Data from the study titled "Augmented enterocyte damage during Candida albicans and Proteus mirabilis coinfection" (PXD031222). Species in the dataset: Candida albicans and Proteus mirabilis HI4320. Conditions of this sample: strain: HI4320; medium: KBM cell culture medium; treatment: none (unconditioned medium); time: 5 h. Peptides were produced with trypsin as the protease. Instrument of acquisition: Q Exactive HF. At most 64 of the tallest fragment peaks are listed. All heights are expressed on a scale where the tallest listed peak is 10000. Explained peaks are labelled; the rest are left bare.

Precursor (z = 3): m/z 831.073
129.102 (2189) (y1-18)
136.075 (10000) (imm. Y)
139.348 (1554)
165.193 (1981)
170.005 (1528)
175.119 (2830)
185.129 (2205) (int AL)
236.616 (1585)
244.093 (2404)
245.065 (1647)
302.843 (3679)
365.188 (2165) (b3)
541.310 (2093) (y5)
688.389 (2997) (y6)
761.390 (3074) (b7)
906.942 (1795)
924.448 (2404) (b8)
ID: QVHPDALYMGVGGTYDVFTGHVK (tentative, 60%); something unlisted (tentative, 40%)
Measured neutral mass: 2490.197 Da